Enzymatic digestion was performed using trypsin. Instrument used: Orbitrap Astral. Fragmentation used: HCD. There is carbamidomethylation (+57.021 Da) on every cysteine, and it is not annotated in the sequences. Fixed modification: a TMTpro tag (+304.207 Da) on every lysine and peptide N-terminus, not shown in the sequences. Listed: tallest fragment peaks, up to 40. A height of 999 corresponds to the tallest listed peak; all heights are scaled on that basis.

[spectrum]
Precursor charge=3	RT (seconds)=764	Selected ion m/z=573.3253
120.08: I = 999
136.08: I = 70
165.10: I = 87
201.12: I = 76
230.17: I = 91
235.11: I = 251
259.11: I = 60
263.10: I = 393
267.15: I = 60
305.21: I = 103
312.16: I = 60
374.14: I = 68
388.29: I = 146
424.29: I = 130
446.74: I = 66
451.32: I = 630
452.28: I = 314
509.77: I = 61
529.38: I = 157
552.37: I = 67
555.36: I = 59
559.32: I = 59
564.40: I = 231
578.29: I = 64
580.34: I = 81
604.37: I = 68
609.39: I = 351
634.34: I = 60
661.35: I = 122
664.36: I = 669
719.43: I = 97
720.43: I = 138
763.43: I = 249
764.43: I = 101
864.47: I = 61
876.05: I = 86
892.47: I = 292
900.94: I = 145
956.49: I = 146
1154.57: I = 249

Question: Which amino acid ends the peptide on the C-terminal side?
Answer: The residue is lysine (K).

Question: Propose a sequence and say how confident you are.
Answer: FPDVEFDIK
Reliability: almost certain
Not ruled out: none

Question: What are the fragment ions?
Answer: 451.32: y1+, 564.40: y2+, 452.28: b1+, 664.36: b3+, 763.43: b4+, 892.47: b5+, 1154.57: b7+, 424.29: a1+, 235.11: int(FD-CO), 263.10: int(FD), 312.16: int(PDV), 120.08: immonium F, 305.21: tag ion